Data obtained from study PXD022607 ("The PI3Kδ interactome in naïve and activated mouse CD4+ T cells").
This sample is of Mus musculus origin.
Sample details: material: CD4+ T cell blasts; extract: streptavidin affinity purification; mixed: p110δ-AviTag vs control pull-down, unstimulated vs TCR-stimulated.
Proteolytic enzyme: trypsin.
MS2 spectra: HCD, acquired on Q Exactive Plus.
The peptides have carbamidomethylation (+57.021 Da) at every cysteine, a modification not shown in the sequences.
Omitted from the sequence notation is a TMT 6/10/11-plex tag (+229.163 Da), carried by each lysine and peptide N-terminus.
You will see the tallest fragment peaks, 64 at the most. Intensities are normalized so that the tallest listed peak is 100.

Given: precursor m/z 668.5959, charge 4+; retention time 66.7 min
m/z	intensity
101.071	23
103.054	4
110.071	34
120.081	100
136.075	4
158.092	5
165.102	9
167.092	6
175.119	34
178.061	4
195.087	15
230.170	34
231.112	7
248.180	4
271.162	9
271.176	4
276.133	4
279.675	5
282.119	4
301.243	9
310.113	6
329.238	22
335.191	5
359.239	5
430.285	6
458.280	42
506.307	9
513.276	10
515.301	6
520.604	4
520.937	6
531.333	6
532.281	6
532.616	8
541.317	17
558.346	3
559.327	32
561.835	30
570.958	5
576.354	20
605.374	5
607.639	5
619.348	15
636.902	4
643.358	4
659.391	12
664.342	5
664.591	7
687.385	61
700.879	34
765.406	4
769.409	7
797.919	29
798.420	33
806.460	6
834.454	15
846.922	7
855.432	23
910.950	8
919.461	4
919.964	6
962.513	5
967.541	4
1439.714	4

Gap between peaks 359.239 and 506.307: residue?
The residue matching the gap of 147.068 is phenylalanine (F), residue mass 147.068.

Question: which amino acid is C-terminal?
Arginine, symbol R.

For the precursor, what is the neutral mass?
Applying (m/z − 1.00728) × 4 yields 2670.354 Da.

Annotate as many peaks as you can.
175.119 is y_1, 359.239 is y_3, 506.307 is y_4, 605.374 is y_5, 765.406 is y_6, 561.835 is y_7^2, 619.348 is y_8^2, 700.879 is y_9^2, 769.409 is y_10^2, 513.276 is y_10^3, 797.919 is y_11^2, 532.281 is y_11^3, 855.432 is y_12^2, 919.461 is y_13^2, 329.238 is b_1, 458.280 is b_2, 559.327 is b_3, 687.385 is b_4, 834.454 is b_5, 962.513 is b_6, 158.092 is y_1-17, 271.176 is y_2-17, 846.922 is y_12-17^2, 910.950 is y_13-17^2, 541.317 is b_3-18, 301.243 is a_1, 430.285 is a_2, 531.333 is a_3, 659.391 is a_4, 806.460 is a_5, 664.342 is prec-17^4, 167.092 is internal GH-28, 195.087 is internal GH, 276.133 is internal QF, 310.113 is internal N(deam)GH, 101.071 is imm Q, 110.071 is imm H, 120.081 is imm F, 136.075 is imm Y, 230.170 is whole tag, 532.616 is y_11^3 M+1, 664.591 is prec-17^4 M+1, 798.420 is y_11^2 M+1, 919.964 is y_13^2 M+1

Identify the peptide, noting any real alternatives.
VETQFQN(deam)GHYDKCVFALR
ID confidence: 98%